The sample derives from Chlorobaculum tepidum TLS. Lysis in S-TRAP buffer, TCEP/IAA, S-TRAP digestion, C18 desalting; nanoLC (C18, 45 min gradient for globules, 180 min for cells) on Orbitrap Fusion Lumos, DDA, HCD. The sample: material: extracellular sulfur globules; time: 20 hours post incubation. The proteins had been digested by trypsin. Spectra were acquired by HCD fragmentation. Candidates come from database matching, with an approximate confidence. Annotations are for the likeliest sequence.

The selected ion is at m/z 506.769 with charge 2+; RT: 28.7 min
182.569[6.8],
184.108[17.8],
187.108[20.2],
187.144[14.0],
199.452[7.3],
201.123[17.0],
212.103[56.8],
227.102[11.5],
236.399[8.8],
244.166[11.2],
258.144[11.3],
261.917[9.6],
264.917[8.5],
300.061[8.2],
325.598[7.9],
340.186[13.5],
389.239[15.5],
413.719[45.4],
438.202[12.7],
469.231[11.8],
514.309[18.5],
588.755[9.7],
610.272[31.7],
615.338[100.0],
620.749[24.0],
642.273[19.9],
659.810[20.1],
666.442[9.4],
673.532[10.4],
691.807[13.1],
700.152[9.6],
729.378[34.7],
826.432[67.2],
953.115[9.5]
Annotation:
- y3 +IEK, 389.239
- y5 +PE, 615.338
- y6 +N, 729.378
- y7 +P, 826.432
- y7^2+, 413.719
- b2 +SV, 187.108
- y2-H2O, 258.144
- int(PN-CO), 184.108
- int(PN), 212.103
- int(PE), 227.102
- int(PEI), 340.186
- int(PNPE), 438.202
- int(PEIE), 469.231
Suggested sequence: SVPNPEIEK
Estimated probability: 0.99
Competing matches: n/a
PTMs: none
Formula: C44H73N11O16
Theoretical neutral mass: 1011.5237 Da
Intensity explained: 60%
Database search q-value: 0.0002
From protein: Uncharacterized protein (CT0213, Q8KFV7)
Precursor neutral mass: 1011.523 Da